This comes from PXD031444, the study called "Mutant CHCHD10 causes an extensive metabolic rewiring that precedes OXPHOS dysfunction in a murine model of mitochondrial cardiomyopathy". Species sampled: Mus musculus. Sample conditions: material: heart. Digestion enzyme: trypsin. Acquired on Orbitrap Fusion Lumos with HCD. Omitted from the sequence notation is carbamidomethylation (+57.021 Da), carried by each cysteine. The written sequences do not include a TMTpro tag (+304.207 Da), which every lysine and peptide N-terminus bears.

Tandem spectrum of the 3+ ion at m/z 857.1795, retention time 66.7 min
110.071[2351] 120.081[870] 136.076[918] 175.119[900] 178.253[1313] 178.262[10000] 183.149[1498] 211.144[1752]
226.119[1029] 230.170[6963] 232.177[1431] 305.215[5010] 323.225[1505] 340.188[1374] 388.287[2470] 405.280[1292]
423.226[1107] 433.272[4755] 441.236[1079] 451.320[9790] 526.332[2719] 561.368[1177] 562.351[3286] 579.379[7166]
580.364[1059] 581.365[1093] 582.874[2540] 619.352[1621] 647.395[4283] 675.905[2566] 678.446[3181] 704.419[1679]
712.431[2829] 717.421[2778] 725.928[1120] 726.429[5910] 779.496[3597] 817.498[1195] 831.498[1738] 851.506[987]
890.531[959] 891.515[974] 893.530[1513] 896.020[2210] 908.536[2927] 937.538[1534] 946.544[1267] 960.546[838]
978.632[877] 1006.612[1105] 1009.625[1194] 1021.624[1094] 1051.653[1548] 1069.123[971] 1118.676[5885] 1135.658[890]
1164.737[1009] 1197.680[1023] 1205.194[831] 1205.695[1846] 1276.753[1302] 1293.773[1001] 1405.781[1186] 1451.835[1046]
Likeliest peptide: QWKIEGTPLETVQK
Conf.: confident
PTMs: only the fixed ones
Chemical formula: C99[13C]21H196N22[15N]6O32
Calculated mass: 2568.5097 Da
Precursor mass error: +2.7 ppm
Intensity explained: 65%
Backbone bonds with an ion: 13 of 13
Protein: NADH dehydrogenase [ubiquinone] 1 beta subcomplex subunit 3 (Ndufb3, Q9CQZ6)
Position in protein: 27-40
Species: Mus musculus
Interpreted peaks: y1 +K 451.320, y2 +Q 579.379, y3 +V 678.446, y4 +T 779.496, y5 +E 908.536, y6 +L 1021.624, y7 +P 1118.676, y9 +GT 1276.753, y10 +E 1405.781, y13^2 +WKI 1069.123, b1 +Q 433.272, b2 +W 619.352, b3 +K 1051.653, b3^2 526.332, b4 +I 1164.737, b4^2 582.874, b5 +E 1293.773, b5^2 647.395, b6^2 +G 675.905, b7^2 +T 726.429, b9^2 +PL 831.498, b10^2 +E 896.020, b11^2 +T 946.544, y2-H2O 561.368, y2-NH3 562.351, y5-H2O 890.531, y5-NH3 891.515, b7-H2O^2 717.421, b11-H2O^2 937.538, a1 405.280, precursor-NH3^3 851.506, int. PL-CO 183.149, int. PL 211.144, int. PLE 340.188, int. TPLE 441.236, intact tag 305.215